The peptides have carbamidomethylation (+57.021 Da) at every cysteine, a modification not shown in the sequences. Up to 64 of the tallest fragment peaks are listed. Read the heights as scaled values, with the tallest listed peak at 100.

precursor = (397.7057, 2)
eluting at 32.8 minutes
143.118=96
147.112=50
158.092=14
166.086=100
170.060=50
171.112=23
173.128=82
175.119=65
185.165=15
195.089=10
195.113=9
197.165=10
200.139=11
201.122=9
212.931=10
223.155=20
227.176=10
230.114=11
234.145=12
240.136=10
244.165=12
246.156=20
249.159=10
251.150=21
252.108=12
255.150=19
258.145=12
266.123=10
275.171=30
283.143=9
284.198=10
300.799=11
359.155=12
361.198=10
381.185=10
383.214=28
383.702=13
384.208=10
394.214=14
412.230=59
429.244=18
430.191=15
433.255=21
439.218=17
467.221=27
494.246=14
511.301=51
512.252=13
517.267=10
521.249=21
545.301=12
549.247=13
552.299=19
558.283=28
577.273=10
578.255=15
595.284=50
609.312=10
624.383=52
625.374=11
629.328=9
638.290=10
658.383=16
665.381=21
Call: KATQEAF
Assignment confidence: 80%
Not ruled out: anything else - 20%
Fragment annotation: 166.086 = y1, 200.139 = b2, 429.244 = b4, 558.283 = b5, 577.273 = y5-H2O, 578.255 = y5-NH3, 595.284 = y5, 629.328 = b6

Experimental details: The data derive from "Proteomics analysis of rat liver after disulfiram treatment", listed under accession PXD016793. The sample material stems from Rattus norvegicus. Conditions of this sample: strain: Sprague-Dawley; material: liver; treatment: none (standard diet alone); dose: 0 mg/kg body weight; medium: standard diet; time: 12 weeks. Peptides were generated by digestion with trypsin. Instrument = Q Exactive; fragmentation = HCD.